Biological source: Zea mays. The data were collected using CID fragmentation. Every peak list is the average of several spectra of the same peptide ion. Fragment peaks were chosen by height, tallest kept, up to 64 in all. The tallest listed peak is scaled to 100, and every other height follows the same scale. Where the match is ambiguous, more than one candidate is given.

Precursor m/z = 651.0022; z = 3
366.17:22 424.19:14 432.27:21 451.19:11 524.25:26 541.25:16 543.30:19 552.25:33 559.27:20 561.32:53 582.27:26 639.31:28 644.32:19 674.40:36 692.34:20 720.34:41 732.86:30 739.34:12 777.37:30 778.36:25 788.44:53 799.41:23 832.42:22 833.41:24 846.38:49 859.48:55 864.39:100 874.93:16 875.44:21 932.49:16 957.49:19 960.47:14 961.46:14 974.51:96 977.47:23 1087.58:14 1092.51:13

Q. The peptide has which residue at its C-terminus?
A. Lysine, symbol K.

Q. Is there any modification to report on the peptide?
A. No.

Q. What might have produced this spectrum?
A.
- IHDWPAGSIDANLETIAK, probability 99%

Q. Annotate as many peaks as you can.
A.
y_4: 432.27
y_5: 561.32
y_6: 674.40
y_7: 788.44
y_8: 859.48
y_9: 974.51
y_10: 1087.58
b_3: 366.17
b_4: 552.25
b_6: 720.34
b_7: 777.37
b_8: 864.39
b_9: 977.47
b_10: 1092.51
b_11++: 582.27
y_5-H2O: 543.30
y_9-NH3: 957.49
b_8-H2O: 846.38
a_4: 524.25
a_6: 692.34
PAGSID internal: 541.25